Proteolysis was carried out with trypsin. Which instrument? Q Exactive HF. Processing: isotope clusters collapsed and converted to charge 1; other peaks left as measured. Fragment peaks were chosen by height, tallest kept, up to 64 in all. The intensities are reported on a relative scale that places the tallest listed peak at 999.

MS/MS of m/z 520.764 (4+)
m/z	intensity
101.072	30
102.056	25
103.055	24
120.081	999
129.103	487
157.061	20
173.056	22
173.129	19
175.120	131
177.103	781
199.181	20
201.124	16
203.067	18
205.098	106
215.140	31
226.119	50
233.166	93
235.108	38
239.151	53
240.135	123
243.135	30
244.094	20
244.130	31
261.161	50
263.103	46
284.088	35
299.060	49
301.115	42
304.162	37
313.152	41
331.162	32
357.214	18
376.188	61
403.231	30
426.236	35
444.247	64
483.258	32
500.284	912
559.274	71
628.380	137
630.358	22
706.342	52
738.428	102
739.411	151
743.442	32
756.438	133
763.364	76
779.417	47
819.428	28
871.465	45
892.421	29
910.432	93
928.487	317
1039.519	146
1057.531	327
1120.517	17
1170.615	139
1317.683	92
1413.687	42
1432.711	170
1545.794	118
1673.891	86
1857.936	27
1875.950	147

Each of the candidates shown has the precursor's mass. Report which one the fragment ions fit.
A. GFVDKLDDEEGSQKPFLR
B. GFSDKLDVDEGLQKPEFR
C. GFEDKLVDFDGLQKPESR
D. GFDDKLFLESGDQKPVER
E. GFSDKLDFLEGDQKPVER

Select E (GFSDKLDFLEGDQKPVER). Matching b and y ions: 4 for A, 9 for B, 3 for C, 10 for D and 18 for E.

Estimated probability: 99%
Identified fragments: 120.08 [imm(F)]; 500.28 [y4]; 177.10 [a2]; 1057.53 [y9]; 928.49 [y8]; 1432.71 [y12]; 739.41 [y6-NH3]; 1875.95 [y16]; 1039.52 [y9-H2O]; 1170.62 [y10]; 628.38 [y5]; 756.44 [y6]; 175.12 [y1]; 1545.79 [y13]; 205.10 [b2]; 738.43 [y6-H2O]; 233.17 [internal FL-CO]; 910.43 [b8]; 1317.68 [y11]; 1673.89 [y14]; 763.36 [b7]; 444.25 [internal SDKL]; 376.19 [internal LDF]; 261.16 [internal FL]; 263.10 [internal DF]; 871.47 [y7]; 301.12 [internal GDQ]; 313.15 [internal SDK-H2O]; 235.11 [internal FS]; 304.16 [y2]; 483.26 [y4-NH3]; 331.16 [internal SDK]; 244.13 [internal DK]; 215.14 [internal LE-CO]; 403.23 [y3]; 101.07 [imm(Q)]; 243.14 [internal LE]; 892.42 [b8-H2O]; 1857.94 [y16-H2O]; 102.06 [imm(E)]; 173.06 [internal GD]; 244.09 [internal DQ]; 357.21 [internal DKL]; 203.07 [internal SD]